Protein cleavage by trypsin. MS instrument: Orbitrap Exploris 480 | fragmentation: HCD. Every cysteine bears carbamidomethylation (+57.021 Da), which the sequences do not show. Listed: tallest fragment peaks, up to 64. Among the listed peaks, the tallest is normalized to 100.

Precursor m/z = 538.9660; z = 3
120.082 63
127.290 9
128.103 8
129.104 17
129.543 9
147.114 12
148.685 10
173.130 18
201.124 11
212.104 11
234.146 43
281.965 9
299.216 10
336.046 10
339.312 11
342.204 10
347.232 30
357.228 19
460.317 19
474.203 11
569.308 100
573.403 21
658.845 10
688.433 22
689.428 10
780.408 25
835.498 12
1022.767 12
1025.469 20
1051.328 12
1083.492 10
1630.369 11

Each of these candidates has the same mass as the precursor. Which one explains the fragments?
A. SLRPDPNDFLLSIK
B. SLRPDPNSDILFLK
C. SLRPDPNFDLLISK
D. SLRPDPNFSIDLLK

Option C. Matched fragment ions of the b and y series: 9 for A, 6 for B, 11 for C and 7 for D.

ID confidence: confident, 99%
Fragment matches: 147.114 [y1], 234.146 [y2], 347.232 [y3], 460.317 [y4], 573.403 [y5], 688.433 [y6], 835.498 [y7], 201.124 [b2], 357.228 [b3], 569.308 [b5], 780.408 [b7], 129.104 [y1-H2O], 1025.469 [b9-NH3], 173.130 [a2], 212.104 [PN internal], 342.204 [DLL internal], 474.203 [DPNF internal], 120.082 [imm F]